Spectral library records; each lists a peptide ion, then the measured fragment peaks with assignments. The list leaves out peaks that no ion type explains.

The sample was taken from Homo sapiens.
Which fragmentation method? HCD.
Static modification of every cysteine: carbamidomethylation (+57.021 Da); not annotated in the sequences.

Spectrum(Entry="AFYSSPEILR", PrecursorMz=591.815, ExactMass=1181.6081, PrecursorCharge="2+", msms=[
    (120.082, 100, "immonium F"),
    (136.077, 77, "immonium Y"),
    (175.120, 31, "y1"),
    (191.119, 95, "a2"),
    (219.115, 35, "b2"),
    (223.109, 10, "int(YS-CO)"),
    (227.104, 9, "int(PE)"),
    (233.094, 10, "int(YS-H2O)"),
    (251.104, 8, "int(YS)"),
    (288.205, 7, "y2"),
    (314.197, 4, "y5++"),
    (340.190, 11, "int(PEI)"),
    (348.708, 4, "y6-H2O++"),
    (382.180, 4, "b3"),
    (401.290, 28, "y3"),
    (530.335, 9, "y4"),
    (610.363, 7, "y5-NH3"),
    (627.388, 83, "y5"),
    (714.421, 52, "y6"),
    (783.443, 5, "y7-H2O"),
    (801.453, 85, "y7"),
    (946.504, 9, "y8-H2O"),
    (964.517, 75, "y8")
])
Confidence: 99%